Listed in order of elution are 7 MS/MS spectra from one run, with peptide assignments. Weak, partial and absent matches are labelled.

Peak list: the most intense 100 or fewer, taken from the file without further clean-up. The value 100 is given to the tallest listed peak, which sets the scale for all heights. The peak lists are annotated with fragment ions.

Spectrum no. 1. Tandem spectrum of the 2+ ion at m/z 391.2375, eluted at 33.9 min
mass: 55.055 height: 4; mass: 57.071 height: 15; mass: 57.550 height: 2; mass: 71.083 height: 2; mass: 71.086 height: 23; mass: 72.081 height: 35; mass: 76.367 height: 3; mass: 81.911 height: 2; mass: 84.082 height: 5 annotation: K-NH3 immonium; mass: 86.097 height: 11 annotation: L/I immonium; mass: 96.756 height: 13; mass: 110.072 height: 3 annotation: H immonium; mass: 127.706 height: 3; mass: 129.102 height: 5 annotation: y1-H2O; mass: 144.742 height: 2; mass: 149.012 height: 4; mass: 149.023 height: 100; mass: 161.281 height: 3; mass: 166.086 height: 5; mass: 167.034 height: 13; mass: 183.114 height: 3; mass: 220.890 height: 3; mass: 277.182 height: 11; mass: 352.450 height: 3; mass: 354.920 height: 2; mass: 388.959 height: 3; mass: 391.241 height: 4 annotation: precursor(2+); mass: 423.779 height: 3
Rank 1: KHNAAIK
Confidence in the match: very low, 35%
Alternative assignments: none of these (medium, 65%)

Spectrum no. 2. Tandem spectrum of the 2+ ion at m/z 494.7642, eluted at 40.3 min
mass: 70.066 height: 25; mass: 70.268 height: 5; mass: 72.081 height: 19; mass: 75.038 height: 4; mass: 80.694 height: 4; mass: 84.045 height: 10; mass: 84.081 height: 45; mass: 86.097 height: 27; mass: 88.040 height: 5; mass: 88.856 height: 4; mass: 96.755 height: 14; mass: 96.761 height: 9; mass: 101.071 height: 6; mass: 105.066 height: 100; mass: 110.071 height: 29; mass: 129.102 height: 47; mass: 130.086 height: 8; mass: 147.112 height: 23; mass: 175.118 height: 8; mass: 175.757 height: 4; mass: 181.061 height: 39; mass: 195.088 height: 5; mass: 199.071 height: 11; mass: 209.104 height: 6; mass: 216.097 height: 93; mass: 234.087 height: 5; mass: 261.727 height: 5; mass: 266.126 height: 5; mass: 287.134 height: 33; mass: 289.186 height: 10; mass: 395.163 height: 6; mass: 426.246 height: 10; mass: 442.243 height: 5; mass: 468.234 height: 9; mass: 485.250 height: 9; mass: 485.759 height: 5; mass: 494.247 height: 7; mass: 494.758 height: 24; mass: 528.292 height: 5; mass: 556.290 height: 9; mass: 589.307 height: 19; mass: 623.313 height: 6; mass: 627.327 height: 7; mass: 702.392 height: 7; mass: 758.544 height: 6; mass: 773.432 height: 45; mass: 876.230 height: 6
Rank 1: unidentified

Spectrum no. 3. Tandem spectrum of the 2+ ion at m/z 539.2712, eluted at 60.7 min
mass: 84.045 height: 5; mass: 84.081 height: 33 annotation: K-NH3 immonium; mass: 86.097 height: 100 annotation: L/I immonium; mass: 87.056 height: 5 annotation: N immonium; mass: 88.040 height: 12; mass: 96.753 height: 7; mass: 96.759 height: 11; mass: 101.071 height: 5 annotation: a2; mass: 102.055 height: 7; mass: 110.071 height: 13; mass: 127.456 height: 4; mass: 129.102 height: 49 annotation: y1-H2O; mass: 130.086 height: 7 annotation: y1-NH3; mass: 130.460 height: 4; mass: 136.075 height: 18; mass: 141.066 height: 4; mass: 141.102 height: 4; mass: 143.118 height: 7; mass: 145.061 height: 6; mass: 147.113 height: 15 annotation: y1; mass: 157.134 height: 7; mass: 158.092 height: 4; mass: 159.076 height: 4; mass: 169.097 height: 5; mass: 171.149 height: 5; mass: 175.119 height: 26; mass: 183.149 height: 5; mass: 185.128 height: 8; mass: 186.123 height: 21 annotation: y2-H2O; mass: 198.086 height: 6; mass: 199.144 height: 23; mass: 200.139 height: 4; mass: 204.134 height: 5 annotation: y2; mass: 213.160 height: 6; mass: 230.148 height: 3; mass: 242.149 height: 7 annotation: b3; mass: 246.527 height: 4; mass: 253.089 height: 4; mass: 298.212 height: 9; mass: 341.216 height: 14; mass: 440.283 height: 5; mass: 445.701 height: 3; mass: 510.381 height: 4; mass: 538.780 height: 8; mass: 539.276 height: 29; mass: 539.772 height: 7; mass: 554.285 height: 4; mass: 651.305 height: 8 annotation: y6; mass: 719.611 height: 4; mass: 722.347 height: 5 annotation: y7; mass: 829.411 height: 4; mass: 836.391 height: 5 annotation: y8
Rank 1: AGLNATNTMGK
Confidence in the match: fairly high, 90%

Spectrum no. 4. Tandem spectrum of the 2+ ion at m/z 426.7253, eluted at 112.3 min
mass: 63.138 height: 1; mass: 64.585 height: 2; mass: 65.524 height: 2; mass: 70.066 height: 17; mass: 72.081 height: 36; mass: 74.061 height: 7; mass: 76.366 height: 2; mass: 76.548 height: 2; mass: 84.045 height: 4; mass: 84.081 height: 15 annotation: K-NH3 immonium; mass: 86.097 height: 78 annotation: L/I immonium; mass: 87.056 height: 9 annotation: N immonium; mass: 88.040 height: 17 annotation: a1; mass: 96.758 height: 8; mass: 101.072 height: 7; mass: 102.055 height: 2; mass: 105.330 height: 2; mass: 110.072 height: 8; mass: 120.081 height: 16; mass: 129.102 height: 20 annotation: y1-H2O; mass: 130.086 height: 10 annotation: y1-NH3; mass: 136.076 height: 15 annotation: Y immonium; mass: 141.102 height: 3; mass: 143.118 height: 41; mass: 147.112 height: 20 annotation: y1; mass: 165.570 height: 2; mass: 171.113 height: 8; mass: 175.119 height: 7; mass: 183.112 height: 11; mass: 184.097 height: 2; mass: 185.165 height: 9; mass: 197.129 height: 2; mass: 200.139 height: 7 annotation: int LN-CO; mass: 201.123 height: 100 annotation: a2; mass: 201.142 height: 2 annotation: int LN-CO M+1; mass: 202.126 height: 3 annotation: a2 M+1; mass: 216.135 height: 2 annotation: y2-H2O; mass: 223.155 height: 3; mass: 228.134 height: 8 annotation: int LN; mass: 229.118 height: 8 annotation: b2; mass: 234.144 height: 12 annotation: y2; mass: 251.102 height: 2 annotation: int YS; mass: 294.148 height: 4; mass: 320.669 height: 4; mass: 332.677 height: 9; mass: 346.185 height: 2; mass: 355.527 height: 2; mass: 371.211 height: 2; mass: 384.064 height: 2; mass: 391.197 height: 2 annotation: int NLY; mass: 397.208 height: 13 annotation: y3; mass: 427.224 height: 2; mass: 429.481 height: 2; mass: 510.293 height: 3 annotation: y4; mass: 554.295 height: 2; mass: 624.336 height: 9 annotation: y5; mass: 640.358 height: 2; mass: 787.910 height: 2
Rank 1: DLNLYSK
Confidence in the match: fairly high, 85%
Alternative assignments: none of these (very low, 15%)

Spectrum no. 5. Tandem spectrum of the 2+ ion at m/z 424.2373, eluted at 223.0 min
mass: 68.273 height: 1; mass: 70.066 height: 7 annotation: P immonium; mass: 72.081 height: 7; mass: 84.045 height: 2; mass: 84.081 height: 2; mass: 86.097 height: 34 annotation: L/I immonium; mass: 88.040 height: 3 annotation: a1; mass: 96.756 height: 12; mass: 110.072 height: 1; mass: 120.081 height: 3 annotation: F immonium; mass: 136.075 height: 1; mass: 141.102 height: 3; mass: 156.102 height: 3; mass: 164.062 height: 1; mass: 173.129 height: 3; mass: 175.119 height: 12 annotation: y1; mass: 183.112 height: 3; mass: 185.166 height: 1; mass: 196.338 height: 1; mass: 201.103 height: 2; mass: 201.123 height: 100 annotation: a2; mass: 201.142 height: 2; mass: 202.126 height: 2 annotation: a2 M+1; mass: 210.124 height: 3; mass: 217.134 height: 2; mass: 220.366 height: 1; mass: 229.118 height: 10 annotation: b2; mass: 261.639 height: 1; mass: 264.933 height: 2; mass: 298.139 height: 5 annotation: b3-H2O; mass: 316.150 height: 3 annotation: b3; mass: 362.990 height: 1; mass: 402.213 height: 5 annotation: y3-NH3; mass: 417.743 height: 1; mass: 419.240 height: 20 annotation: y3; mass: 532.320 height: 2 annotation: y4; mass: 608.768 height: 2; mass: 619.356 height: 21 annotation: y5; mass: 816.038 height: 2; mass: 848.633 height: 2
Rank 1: DISLPFR
Confidence in the match: low, 45%
Alternative assignments: none of these (low, 55%)

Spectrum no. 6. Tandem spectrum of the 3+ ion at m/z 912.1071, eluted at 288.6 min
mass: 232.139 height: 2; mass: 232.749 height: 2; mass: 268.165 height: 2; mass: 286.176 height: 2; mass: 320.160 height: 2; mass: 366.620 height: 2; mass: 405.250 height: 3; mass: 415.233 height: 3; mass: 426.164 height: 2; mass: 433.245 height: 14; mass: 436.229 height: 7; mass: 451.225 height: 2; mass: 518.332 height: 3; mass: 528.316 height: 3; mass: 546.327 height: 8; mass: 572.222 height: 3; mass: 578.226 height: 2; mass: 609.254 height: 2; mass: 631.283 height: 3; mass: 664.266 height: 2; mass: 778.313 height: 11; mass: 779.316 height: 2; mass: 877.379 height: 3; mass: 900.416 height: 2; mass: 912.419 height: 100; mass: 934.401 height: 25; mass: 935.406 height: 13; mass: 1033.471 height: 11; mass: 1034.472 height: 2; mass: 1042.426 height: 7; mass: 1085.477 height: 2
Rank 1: no peptide assigned

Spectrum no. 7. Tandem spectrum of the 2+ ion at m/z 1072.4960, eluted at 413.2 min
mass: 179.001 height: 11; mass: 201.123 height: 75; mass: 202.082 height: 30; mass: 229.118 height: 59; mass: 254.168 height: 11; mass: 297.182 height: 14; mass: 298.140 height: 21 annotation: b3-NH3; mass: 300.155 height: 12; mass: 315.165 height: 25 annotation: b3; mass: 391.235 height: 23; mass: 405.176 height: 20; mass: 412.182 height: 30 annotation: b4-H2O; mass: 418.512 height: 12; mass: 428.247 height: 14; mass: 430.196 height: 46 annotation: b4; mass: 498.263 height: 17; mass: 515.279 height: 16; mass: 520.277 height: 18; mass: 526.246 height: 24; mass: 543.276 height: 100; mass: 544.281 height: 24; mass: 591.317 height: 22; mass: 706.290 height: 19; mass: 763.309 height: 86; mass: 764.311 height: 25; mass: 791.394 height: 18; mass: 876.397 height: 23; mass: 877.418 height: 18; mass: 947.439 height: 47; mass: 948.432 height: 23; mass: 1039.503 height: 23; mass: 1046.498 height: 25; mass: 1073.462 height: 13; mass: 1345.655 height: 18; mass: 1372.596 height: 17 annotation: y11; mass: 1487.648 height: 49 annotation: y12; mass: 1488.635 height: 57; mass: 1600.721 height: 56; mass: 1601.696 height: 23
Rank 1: NVTDVKDGYIEC[Carbamidomethyl]LPYDDK
Confidence in the match: low, 60%
Alternative assignments: none of these (low, 40%)

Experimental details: Sample source (organism): Trichoplax sp. H2. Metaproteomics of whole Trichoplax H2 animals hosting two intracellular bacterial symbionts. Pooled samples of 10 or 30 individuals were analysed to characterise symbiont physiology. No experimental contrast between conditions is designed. Sample details: material: whole animals. The peptides result from digestion with trypsin. Data were collected with HCD fragmentation on Q Exactive.